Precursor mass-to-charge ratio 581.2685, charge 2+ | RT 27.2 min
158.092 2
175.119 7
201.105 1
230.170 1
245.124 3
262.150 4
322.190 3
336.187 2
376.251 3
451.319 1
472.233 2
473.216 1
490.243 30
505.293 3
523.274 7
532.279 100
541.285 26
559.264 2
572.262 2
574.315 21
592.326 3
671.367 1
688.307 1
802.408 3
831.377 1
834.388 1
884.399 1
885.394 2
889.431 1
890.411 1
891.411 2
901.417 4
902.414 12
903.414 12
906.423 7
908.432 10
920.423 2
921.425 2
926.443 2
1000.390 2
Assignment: (tmtpro)-AES(ph)PMSR
Est. probability: 99%
Modified residues: a TMTpro tag on the N-terminus and phosphorylation on S3
Theoretical neutral mass: 1160.5222 Da
Explained intensity: 64%
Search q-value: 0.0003
Organism: Homo sapiens
Assigned peaks:
ion	m/z
y1-NH3	158.09
y1	175.12
y2-NH3	245.12
y2	262.15
b1	376.25
y4-H2O	472.23
y4-NH3	473.22
y4	490.24
b2	505.29
precursor-H3PO4 2+	532.28
y5-H3PO4	559.26
precursor-H2O 2+	572.26
b3-H3PO4	574.32
b4-H3PO4	671.37
y6-H3PO4	688.31
b5-H3PO4	802.41
b6-H3PO4	889.43

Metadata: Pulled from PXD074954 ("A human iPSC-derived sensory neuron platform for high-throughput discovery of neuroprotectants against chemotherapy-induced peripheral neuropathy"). The sample was prepared from Homo sapiens. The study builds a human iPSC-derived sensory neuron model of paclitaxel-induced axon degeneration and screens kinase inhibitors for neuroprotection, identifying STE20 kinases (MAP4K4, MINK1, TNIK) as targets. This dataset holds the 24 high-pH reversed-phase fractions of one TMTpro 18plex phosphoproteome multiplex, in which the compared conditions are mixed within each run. Recorded for this sample: run type: fraction series; extract: Fe-NTA phosphopeptide enrichment; fraction: 7. Protease for the digest: trypsin. Which instrument and fragmentation? Orbitrap Ascend and HCD.